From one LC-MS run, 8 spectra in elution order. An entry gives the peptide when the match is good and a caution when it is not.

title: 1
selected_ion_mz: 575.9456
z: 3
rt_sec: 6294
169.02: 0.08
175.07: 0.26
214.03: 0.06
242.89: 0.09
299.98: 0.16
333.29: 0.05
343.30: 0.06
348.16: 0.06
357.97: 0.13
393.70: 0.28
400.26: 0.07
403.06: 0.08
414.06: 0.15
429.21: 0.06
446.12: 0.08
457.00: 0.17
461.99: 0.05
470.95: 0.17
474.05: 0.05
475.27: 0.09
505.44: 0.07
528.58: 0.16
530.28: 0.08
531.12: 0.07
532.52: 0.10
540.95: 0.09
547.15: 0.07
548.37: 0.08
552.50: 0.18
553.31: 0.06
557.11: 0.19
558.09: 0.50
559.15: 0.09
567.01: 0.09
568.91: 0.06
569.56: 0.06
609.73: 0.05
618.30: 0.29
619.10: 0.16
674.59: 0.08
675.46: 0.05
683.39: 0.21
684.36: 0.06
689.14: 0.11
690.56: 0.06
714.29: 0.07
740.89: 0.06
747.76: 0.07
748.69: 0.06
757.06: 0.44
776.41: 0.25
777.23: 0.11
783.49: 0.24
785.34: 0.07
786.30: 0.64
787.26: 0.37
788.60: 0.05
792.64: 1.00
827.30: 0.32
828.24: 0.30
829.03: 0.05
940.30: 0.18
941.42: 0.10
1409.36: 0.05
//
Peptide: AAAFEGELIPASQIDR + a calcium ion in place of two protons (+37.947 Da) (site open)
Estimated confidence: 0.90
Competing matches: -
Fragment annotation: {"175.07": "y1", "214.03": "b3", "393.70": "y7++", "403.06": "y3", "414.06": "b8++", "470.95": "b9++", "547.15": "b6", "609.73": "y11-H2O++", "618.30": "y5", "683.39": "y12++", "714.29": "b7", "747.76": "y13-H2O++", "757.06": "y13++", "776.41": "b15++", "783.49": "y14-H2O++", "786.30": "y7", "787.26": "y7 iso1", "792.64": "y14++", "827.30": "b8", "940.30": "b9", "941.42": "b9 iso1"}

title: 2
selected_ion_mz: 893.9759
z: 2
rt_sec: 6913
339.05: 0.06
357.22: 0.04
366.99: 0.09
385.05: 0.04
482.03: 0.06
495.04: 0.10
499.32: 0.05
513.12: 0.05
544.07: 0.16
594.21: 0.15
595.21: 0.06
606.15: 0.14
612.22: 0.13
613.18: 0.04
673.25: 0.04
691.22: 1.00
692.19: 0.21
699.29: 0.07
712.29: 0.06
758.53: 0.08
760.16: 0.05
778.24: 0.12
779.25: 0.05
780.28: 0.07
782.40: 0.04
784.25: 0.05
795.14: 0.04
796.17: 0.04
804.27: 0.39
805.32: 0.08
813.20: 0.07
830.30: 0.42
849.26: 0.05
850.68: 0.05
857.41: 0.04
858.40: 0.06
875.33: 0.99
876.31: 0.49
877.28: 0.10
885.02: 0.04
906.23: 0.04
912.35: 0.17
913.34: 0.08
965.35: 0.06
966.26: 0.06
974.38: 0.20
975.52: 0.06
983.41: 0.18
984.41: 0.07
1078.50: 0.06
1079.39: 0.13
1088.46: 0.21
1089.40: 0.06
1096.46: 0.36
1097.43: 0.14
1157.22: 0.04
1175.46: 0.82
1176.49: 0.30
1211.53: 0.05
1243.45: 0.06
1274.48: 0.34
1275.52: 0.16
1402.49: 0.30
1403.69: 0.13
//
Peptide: EAAIQVSNVAIFN(-17.03)AATGK
Estimated confidence: 0.70
Competing matches: -
Fragment annotation: {"357.22": "a4", "366.99": "b4-H2O", "385.05": "b4", "495.04": "b5-H2O", "513.12": "b5", "544.07": "y6", "594.21": "b6-H2O", "612.22": "b6", "613.18": "b6 iso1", "673.25": "y7-H2O", "691.22": "y7", "692.19": "y7 iso1", "699.29": "b7", "758.53": "y15++", "796.17": "b8-NH3", "804.27": "y8", "805.32": "y8 iso1", "813.20": "b8", "857.41": "y9-H2O", "858.40": "y9-NH3", "875.33": "y9", "876.31": "y9 iso1", "885.02": "precursor-H2O++", "912.35": "b9", "913.34": "b9 iso1", "965.35": "b10-H2O", "974.38": "y10", "975.52": "y10 iso1", "983.41": "b10", "984.41": "b10 iso1", "1078.50": "b11-H2O", "1079.39": "b11-NH3", "1088.46": "y11", "1089.40": "y11 iso1", "1096.46": "b11", "1097.43": "b11 iso1", "1175.46": "y12", "1176.49": "y12 iso1", "1243.45": "b12", "1274.48": "y13", "1275.52": "y13 iso1", "1402.49": "y14", "1403.69": "y14 iso1"}

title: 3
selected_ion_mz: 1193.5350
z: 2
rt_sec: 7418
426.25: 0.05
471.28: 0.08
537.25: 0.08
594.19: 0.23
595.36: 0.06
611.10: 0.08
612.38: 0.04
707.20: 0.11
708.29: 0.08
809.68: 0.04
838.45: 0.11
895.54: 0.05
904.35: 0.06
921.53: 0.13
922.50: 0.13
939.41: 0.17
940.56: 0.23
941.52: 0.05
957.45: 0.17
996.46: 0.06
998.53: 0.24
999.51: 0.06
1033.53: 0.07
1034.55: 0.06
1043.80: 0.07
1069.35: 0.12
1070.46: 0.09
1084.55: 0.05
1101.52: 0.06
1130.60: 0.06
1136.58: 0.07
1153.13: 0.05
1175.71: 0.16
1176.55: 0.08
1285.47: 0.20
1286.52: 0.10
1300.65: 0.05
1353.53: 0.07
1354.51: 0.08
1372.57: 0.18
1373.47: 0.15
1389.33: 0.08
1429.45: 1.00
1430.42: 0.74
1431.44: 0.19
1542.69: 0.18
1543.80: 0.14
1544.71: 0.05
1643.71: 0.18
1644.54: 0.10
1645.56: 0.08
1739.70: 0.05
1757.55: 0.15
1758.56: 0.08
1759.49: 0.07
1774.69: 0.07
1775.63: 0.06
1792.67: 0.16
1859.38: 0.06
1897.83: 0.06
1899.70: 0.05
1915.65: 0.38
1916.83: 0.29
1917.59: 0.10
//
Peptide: N(+0.98)GQAVGTNTIGSSEAC(+57.02)MLGGMAMK
Estimated confidence: 0.50
Competing matches: NGQ(+0.98)AVGTNTIGSSEAC(+57.02)MLGGMAMK [0.40]
Fragment annotation under the best match: {"471.28": "b5", "537.25": "y5", "594.19": "y6", "595.36": "y6 iso1", "611.10": "b7-H2O", "612.38": "b7-NH3", "707.20": "y7", "838.45": "y8", "939.41": "b10-H2O", "940.56": "b10-NH3", "941.52": "b10-NH3 iso1", "957.45": "b10", "996.46": "b11-H2O", "998.53": "y9", "999.51": "y9 iso1", "1069.35": "y10", "1070.46": "y10 iso1", "1084.55": "b12-NH3", "1101.52": "b12", "1285.47": "y12", "1286.52": "y12 iso1", "1300.65": "b14-NH3", "1354.51": "y13-H2O", "1372.57": "y13", "1373.47": "y13 iso1", "1429.45": "y14", "1430.42": "y14 iso1", "1542.69": "y15", "1543.80": "y15 iso1", "1643.71": "y16", "1644.54": "y16 iso1", "1739.70": "y17-H2O", "1757.55": "y17", "1758.56": "y17 iso1", "1774.69": "b18-H2O", "1792.67": "b18", "1897.83": "y19-H2O", "1915.65": "y19", "1916.83": "y19 iso1"}

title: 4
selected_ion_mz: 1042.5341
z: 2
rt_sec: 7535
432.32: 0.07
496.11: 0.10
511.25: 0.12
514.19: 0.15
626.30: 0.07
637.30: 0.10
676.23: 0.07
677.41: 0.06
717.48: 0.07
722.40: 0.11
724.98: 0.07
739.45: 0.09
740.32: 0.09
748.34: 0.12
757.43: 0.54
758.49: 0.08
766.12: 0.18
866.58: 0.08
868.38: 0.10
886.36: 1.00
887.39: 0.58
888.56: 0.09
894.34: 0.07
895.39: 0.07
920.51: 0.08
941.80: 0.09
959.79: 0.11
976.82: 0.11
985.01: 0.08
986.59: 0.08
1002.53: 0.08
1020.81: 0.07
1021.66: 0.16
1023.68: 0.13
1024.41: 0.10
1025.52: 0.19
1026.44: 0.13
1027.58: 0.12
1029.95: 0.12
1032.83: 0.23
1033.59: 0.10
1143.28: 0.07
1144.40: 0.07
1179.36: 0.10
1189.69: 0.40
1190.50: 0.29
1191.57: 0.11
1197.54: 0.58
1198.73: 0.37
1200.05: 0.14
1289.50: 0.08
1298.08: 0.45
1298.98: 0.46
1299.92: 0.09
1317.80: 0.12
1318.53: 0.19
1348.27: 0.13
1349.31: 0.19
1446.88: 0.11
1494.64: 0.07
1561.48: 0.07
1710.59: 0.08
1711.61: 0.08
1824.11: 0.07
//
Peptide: ASDFTDEKFGVPTVTDIIK with an M+1 precursor
Estimated confidence: 0.85
Competing matches: -
Calculated mass: 2082.0521 Da
Share of listed intensity explained: 43%
Fragment annotation: {"637.30": "b6", "748.34": "b7-H2O", "886.36": "y8", "887.39": "y8 iso1", "894.34": "b8", "1024.41": "b9-NH3", "1025.52": "y10-NH3", "1026.44": "y10-NH3 iso1", "1032.83": "precursor-H2O++", "1189.69": "y11", "1190.50": "y11 iso1", "1197.54": "b11", "1198.73": "b11 iso1", "1317.80": "y12", "1446.88": "y13", "1494.64": "b14"}

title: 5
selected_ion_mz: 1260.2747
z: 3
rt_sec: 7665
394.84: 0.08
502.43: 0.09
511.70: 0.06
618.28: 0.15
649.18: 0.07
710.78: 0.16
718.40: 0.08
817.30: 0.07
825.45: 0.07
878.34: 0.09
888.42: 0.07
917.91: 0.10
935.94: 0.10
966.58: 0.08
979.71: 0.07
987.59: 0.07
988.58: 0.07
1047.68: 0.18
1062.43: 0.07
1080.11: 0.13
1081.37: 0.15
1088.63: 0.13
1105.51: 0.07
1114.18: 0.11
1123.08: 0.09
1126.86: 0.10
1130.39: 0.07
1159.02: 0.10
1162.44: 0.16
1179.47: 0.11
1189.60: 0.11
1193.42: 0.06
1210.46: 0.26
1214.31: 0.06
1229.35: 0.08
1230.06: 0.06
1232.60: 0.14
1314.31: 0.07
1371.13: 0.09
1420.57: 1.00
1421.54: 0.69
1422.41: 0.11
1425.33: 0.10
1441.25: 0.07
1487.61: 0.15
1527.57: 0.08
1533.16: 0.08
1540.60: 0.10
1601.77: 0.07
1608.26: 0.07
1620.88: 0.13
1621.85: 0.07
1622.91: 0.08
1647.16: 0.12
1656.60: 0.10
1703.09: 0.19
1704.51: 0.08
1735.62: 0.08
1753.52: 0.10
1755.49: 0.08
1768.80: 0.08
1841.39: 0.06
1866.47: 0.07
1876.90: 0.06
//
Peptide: GAAGTQYDDSNM(+15.99)GQNKVGLSFSLPIYQGGMVNSQVK with an M+1 precursor
Estimated confidence: 0.80
Competing matches: GAAGTQYDDSN(+0.98)M(+15.99)GQNKVGLSFSLPIYQGGMVNSQVK [0.05]
Fragment annotation under the best match: {"649.18": "b7", "710.78": "y13++", "1123.08": "b22++", "1126.86": "y21++", "1179.47": "b23++", "1210.46": "y11", "1420.57": "y13", "1421.54": "y13 iso1", "1441.25": "y27-H2O++", "1487.61": "b29++", "1620.88": "y15", "1621.85": "y15 iso1", "1647.16": "y30++", "1703.09": "b33++", "1735.62": "b17-H2O", "1753.52": "b17"}

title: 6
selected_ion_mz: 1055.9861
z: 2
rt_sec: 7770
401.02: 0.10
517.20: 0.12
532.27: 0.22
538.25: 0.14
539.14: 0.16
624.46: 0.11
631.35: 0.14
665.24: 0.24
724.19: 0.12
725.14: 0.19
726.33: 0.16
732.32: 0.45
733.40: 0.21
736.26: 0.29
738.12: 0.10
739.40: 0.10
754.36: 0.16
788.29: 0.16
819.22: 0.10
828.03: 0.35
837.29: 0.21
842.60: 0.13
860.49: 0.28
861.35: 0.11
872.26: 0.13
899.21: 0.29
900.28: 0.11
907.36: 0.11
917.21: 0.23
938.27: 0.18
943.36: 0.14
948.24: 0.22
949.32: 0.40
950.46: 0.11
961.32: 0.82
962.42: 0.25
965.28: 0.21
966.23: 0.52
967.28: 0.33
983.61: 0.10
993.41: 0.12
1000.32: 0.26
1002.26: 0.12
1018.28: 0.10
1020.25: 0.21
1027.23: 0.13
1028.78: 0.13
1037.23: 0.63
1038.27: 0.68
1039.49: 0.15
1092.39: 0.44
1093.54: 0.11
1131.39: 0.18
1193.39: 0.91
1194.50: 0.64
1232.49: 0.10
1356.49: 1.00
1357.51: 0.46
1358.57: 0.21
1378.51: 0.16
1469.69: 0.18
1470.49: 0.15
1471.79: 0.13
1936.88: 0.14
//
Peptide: ETSC(+57.02)YLYTMTQTDDLLR with an M+1 precursor
Estimated confidence: 0.99
Competing matches: -
Calculated mass: 2108.9395 Da
Share of listed intensity explained: 48%
Fragment annotation: {"401.02": "y3", "631.35": "y5", "732.32": "y6", "733.40": "y6 iso1", "736.26": "b6-H2O", "899.21": "b7-H2O", "900.28": "b7-H2O iso1", "917.21": "b7", "943.36": "y8-H2O", "961.32": "y8", "962.42": "y8 iso1", "1000.32": "b8-H2O", "1018.28": "b8", "1092.39": "y9", "1093.54": "y9 iso1", "1131.39": "b9-H2O", "1193.39": "y10", "1194.50": "y10 iso1", "1356.49": "y11", "1357.51": "y11 iso1", "1378.51": "b11", "1469.69": "y12", "1470.49": "y12 iso1"}

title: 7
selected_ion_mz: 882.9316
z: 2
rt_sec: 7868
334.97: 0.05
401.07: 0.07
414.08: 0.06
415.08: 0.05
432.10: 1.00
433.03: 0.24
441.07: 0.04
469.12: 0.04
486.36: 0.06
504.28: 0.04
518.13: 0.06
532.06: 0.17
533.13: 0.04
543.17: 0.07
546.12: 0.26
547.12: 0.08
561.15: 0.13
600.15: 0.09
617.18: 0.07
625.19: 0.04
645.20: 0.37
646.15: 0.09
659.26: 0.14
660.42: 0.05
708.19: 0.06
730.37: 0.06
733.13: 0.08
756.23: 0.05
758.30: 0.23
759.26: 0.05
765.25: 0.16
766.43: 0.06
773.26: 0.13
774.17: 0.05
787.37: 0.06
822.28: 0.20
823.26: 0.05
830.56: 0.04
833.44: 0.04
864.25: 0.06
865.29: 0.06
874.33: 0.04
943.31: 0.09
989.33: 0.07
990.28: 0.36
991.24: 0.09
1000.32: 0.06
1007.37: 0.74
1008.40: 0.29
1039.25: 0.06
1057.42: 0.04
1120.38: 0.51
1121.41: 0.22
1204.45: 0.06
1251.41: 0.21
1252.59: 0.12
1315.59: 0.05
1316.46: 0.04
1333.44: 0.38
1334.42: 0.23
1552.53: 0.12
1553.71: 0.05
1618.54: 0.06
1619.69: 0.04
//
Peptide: VIN(-17.03)GFMIQGGGFEPGMK
Estimated confidence: 0.70
Competing matches: -
Fragment annotation: {"334.97": "y3", "414.08": "y4-H2O", "432.10": "y4", "433.03": "y4 iso1", "504.28": "y10++", "543.17": "y5-H2O", "561.15": "y5", "617.18": "a6", "645.20": "b6", "646.15": "b6 iso1", "708.19": "y6", "730.37": "a7", "758.30": "b7", "759.26": "b7 iso1", "765.25": "y7", "766.43": "y7 iso1", "822.28": "y8", "823.26": "y8 iso1", "833.44": "y16++", "943.31": "b9", "989.33": "y10-H2O", "990.28": "y10-NH3", "991.24": "y10-NH3 iso1", "1000.32": "b10", "1007.37": "y10", "1008.40": "y10 iso1", "1057.42": "b11", "1120.38": "y11", "1121.41": "y11 iso1", "1204.45": "b12", "1251.41": "y12", "1252.59": "y12 iso1", "1315.59": "b13-H2O", "1333.44": "b13", "1334.42": "b13 iso1", "1552.53": "y15", "1553.71": "y15 iso1", "1618.54": "b16", "1619.69": "b16 iso1"}

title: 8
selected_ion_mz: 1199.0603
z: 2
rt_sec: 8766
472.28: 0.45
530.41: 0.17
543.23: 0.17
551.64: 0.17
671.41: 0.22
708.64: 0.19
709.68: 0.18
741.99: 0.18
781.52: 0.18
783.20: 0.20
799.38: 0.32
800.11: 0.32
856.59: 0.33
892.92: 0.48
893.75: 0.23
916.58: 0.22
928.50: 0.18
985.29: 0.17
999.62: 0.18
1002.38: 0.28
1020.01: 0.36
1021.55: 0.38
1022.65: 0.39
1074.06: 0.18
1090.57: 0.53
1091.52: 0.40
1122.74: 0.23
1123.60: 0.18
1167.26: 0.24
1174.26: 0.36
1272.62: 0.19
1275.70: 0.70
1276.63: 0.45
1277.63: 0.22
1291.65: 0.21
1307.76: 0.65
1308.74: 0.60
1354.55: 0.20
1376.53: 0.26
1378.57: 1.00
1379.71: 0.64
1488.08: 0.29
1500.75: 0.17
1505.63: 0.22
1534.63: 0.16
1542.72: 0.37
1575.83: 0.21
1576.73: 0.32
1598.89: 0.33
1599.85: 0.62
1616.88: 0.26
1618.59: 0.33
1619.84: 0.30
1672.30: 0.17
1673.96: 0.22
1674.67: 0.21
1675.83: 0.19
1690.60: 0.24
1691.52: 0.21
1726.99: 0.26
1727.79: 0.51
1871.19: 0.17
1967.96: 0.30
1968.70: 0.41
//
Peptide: C(+57.02)Q(-17.03)EAAQQGYANATELADYLVAK
Estimated confidence: 0.35
Competing matches: C(+57.02)QEAAQ(-17.03)QGYANATELADYLVAK [0.30]; C(+57.02)QEAAQQ(-17.03)GYANATELADYLVAK [0.05]
Fragment annotation under the best match: {"472.28": "b4", "543.23": "b5", "671.41": "b6", "708.64": "y6", "781.52": "b7-H2O", "799.38": "b7", "800.11": "y15++", "856.59": "b8", "1002.38": "b9-NH3", "1021.55": "y9", "1090.57": "b10", "1091.52": "b10 iso1", "1122.74": "y10", "1123.60": "y10 iso1", "1275.70": "b12", "1276.63": "b12 iso1", "1307.76": "y12", "1308.74": "y12 iso1", "1376.53": "b13", "1378.57": "y13", "1379.71": "y13 iso1", "1505.63": "b14", "1598.89": "y15", "1618.59": "b15", "1726.99": "y16", "1967.96": "b18"}

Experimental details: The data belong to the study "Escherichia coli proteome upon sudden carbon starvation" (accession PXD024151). The analysed material came from Escherichia coli. Sample conditions: material: cells. The digesting enzyme was trypsin. Recorded with CID fragmentation (instrument: LTQ Orbitrap Elite). Low-resolution MS/MS; allow 0.5 m/z on fragment masses.